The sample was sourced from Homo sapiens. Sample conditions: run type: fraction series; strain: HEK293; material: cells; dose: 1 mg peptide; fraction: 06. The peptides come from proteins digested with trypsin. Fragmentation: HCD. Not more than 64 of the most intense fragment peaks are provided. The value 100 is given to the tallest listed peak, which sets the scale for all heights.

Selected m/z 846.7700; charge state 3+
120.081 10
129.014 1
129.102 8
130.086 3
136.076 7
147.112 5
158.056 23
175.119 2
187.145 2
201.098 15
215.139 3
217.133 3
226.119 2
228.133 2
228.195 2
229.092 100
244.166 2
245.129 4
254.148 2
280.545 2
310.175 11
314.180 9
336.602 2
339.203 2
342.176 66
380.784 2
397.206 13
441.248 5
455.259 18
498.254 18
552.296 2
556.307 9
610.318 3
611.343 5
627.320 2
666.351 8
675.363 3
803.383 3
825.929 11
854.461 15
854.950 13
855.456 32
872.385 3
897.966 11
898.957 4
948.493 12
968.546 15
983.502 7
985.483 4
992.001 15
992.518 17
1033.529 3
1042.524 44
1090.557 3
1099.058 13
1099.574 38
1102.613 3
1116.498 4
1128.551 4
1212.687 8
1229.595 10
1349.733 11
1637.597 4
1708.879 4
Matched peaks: 147.112 y1; 310.175 y2; 397.206 y3; 498.254 y4; 611.343 y5; 855.456 y7; 968.546 y8; 1099.574 y9; 1212.687 y10; 1349.733 y11; 675.363 y11++; 825.929 y14++; 854.461 y15++; 897.966 y16++; 948.493 y17++; 992.001 y18++; 1099.058 y20++; 158.056 b2; 229.092 b3; 342.176 b4; 455.259 b5; 556.307 b6; 985.483 b11; 1042.524 b12; 129.102 y1-H2O; 130.086 y1-NH3; 666.351 y11-H2O++; 983.502 y18-NH3++; 1033.529 y19-H2O++; 1090.557 y20-NH3++; 201.098 a3; 314.180 a4; 187.145 internal-LT-CO; 215.139 internal-LT; 245.129 internal-LM; 120.081 imm(F); 136.076 imm(Y)
Putative peptide: [Carbamyl]-GGALLTSTSGPGFHLMLPFITSYK (0.99)
Modifications: carbamylation on the N-terminus
Mass error: -4.2 ppm
Share of listed intensity explained: 85%
Protein: Erlin-2 (ERLIN2, O94905)
Residues: 37-60
Residues whose order the peaks leave open: G1-G2, P18-F19